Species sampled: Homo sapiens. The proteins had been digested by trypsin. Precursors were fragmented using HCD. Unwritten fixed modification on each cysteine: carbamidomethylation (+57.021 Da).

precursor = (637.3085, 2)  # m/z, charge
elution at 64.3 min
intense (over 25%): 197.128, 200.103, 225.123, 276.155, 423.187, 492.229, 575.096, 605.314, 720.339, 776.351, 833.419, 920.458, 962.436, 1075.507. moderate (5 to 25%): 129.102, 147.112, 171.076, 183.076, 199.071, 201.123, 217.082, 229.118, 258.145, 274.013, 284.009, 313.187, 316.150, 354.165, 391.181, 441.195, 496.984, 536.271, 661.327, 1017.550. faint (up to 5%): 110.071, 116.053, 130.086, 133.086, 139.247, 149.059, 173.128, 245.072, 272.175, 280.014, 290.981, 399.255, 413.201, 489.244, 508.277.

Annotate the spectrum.
m/z 147.112: y1
m/z 276.155: y2
m/z 391.181: y3
m/z 492.229: y4
m/z 605.314: y5
m/z 720.339: y6
m/z 833.419: y7
m/z 920.458: y8
m/z 225.123: b2
m/z 354.165: b3
m/z 441.195: b4
m/z 129.102: y1-H2O
m/z 130.086: y1-NH3
m/z 258.145: y2-H2O
m/z 423.187: b4-H2O
m/z 536.271: b5-H2O
m/z 197.128: a2
m/z 413.201: a4
m/z 173.128: internal SL-CO
m/z 199.071: internal ES-H2O
m/z 201.123: internal SL
m/z 217.082: internal ES
m/z 229.118: internal LD
m/z 316.150: internal SLD

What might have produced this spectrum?
(pyro)-QLESLDLTDEK
Probability: 99%
Alternatives: none close